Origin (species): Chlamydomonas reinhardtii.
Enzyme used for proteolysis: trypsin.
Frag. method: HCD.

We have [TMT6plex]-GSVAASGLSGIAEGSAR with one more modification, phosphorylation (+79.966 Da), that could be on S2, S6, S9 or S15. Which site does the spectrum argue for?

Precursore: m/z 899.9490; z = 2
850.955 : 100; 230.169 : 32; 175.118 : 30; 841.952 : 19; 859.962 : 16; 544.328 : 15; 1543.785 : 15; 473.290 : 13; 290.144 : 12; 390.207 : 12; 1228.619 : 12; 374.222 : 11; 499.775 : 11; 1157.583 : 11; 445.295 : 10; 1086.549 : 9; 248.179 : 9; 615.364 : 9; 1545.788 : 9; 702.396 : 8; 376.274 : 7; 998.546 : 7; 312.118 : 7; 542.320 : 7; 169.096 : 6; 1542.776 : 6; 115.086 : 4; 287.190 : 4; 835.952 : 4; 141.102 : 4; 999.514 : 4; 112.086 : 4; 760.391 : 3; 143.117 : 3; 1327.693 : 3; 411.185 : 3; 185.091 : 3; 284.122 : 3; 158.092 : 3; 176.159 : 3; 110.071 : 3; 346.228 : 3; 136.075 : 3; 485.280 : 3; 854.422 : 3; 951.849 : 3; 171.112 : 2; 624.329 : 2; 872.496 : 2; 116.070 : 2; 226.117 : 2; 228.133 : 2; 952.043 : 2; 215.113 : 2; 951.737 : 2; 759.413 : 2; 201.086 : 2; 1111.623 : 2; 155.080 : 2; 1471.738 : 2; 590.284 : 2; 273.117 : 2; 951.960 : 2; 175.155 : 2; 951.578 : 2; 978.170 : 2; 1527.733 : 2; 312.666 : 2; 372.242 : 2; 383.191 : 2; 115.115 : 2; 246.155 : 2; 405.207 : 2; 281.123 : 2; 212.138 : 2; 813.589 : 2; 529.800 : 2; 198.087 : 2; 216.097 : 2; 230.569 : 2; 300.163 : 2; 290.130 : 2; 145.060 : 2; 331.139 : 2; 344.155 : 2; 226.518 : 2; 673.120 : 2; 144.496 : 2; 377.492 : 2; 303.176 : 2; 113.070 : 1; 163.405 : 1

A fit to b6 at 702.396, b7 at 759.413 and b8 at 872.496 is obtained with S9 and not with S6. The site that agrees with y4 at 390.207, y6 at 590.284 and y8 at 760.391 is S9 and not S15. The ions b2 at 374.222, b3 at 473.290 and b4 at 544.328 fit S9 and not S2. So it is S9: [TMT6plex]-GSVAASGLS[Phospho]GIAEGSAR.

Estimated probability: 99%
Peak labels: 175.118 y1 | 246.155 y2 | 390.207 y4 | 590.284 y6 | 760.391 y8 | 287.190 b1 | 374.222 b2 | 473.290 b3 | 544.328 b4 | 615.364 b5 | 702.396 b6 | 759.413 b7 | 872.496 b8 | 158.092 y1-NH3 | 999.514 y11-H3PO4 | 1086.549 y12-H3PO4 | 1157.583 y13-H3PO4 | 1228.619 y14-H3PO4 | 1327.693 y15-H3PO4 | 998.546 b10-H3PO4 | 1111.623 b11-H3PO4 | 346.228 a2 | 445.295 a3 | 850.955 parent-H3PO4++ | 143.117 internal VA-CO | 145.060 internal SG | 171.112 internal VA | 198.087 internal ASG-H2O | 201.086 internal AE | 216.097 internal ASG | 112.086 imm. R-NH3 | 230.169 cleaved tag